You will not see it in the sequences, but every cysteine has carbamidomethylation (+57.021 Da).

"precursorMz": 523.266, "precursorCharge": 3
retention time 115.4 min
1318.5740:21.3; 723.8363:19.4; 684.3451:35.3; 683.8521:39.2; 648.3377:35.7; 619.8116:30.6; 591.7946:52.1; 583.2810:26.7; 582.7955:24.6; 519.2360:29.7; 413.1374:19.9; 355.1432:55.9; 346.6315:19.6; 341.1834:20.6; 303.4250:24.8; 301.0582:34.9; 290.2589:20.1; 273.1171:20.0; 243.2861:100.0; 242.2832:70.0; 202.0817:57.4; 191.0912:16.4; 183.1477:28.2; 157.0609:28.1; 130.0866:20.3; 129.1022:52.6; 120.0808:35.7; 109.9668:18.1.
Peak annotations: y10²⁺ at 591.7946, y11²⁺ +I at 648.3377, y12²⁺ +A at 683.8521, b2 +SN at 202.0817, b3 +A at 273.1171, y1-H2O at 129.1022, y1-NH3 at 130.0866, y10-H2O²⁺ at 582.7955, y10-NH3²⁺ at 583.2810
Best match: SNAIGLDIIQMINK, carrying a calcium ion in place of two protons (+37.947 Da) at an undetermined site
Posterior probability: 40%
Other possibilities: something else (confidence 60%)

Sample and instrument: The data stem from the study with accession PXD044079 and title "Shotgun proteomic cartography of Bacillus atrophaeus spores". Taxon: Bacillus atrophaeus ATCC 9372. Sample details: strain: ATCC 9372; material: spores; extract: SDS-PAGE single band, trypsin digest. Digestion enzyme: trypsin. Which instrument? Q Exactive HF.